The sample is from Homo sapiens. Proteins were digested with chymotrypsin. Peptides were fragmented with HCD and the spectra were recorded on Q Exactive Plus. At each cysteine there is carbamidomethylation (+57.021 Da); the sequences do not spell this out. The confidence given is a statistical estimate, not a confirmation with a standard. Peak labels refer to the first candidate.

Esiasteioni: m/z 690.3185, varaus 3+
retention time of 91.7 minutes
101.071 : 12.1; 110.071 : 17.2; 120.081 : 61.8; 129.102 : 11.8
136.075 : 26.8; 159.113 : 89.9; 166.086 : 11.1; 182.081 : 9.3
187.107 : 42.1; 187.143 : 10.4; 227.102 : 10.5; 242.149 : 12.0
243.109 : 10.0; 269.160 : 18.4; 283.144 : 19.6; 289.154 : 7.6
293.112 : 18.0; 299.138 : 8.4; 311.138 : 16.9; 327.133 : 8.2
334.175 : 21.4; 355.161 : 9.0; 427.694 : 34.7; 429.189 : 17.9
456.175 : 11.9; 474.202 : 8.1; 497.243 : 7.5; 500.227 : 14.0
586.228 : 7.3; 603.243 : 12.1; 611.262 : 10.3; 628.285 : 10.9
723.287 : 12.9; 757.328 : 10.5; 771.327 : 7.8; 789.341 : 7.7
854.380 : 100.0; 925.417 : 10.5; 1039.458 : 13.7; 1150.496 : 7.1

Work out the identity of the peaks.
imm(Q) at 101.071; imm(H) at 110.071; imm(F) at 120.081; imm(Y) at 136.075; a2 at 159.113; b2 at 187.107; internal PE at 227.102; internal IQ at 242.149; internal QN at 243.109; y2 at 269.160; internal FY-CO at 283.144; internal YE at 293.112; internal YY-CO at 299.138; internal FY at 311.138; internal YY at 327.133; b3 at 334.175; internal PEQ at 355.161; y7^2 at 427.694; y3 at 429.189; internal YYE at 456.175; internal FYY at 474.202; b4 at 497.243; y4 at 500.227; internal PEQAC at 586.228; internal FYYE at 603.243; y5-NH3 at 611.262; y5 at 628.285; internal PEQACH at 723.287; y6 at 757.328; b6-H2O at 771.327; b6 at 789.341; y7 at 854.380; y8 at 925.417; y9 at 1039.458; y10-NH3 at 1150.496

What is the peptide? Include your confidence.
SVFYYEIQNAPEQACHL
Reliability: very strong